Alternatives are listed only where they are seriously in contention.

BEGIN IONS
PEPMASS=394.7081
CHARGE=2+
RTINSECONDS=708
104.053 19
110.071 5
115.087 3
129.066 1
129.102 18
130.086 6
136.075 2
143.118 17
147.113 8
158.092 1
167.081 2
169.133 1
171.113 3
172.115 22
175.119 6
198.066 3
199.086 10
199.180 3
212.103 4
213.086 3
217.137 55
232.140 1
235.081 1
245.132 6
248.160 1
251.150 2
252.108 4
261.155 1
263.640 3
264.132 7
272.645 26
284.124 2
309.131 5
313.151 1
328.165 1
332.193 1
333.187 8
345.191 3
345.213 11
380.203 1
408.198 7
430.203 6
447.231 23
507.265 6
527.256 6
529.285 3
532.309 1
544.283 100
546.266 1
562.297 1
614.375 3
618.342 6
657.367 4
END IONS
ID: MLPNTGR [firm, 99%]
Mods: none | Elemental formula: C32H57N11O10S | Explained intensity: 62% | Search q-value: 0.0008 | Species: Homo sapiens | Precursor neutral mass: 787.402 Da | Residues the ladder does not order: none
Fragment assignments:
175.119 y1 +R
232.140 y2 +G
333.187 y3 +T
447.231 y4 +N
544.283 y5 +P
272.645 y5 2+
657.367 y6 +L
245.132 b2 +ML
158.092 y1-NH3
430.203 y4-NH3
527.256 y5-NH3
263.640 y5-H2O 2+
264.132 y5-NH3 2+
217.137 a2
212.103 int PN
313.151 int PNT
104.053 imm(M)

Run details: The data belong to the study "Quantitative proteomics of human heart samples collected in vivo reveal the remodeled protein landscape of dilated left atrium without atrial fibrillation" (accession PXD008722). Species: Homo sapiens. Experimental condition: material: right atrium biopsy; clinical group: mitral valve regurgitation; fraction: 9. Proteins were subjected to digestion with trypsin. Instrument: Q Exactive (fragmentation by HCD).